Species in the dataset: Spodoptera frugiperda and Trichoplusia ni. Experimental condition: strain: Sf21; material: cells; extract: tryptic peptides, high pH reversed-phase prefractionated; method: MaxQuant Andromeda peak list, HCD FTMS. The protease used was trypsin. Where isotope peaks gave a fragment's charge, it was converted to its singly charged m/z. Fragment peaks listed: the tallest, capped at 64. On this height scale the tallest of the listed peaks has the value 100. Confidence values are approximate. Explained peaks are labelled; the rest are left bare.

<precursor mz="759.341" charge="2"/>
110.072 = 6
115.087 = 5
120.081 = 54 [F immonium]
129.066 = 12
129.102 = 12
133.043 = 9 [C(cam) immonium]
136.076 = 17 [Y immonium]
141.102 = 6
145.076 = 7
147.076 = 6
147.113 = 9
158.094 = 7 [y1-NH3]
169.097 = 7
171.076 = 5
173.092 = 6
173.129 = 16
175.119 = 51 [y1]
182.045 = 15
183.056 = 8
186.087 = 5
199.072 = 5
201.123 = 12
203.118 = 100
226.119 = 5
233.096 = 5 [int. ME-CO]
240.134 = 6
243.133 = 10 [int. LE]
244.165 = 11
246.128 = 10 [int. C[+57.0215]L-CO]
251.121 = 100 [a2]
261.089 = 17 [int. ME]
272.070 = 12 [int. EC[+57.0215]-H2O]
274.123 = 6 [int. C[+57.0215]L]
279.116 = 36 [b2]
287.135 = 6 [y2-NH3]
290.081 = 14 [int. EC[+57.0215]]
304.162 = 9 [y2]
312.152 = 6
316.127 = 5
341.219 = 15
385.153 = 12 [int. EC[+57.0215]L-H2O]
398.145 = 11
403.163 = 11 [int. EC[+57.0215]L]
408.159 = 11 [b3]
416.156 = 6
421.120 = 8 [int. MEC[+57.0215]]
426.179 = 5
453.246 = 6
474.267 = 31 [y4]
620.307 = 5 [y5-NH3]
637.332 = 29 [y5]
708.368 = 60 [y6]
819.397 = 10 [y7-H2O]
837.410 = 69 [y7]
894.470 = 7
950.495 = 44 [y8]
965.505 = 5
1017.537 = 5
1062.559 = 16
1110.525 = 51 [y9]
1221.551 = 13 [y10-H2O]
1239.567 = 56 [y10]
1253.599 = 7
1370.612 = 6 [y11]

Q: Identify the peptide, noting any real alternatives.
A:
1. FMEC[+57.0215]LEAYGLER, 99%

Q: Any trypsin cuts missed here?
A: No.

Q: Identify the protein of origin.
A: NADH dehydrogenase [ubiquinone] iron-sulfur protein 5 isoform X1 (LOC118266017, A0A2H1VWD5, Spodoptera frugiperda), residues 68 to 79.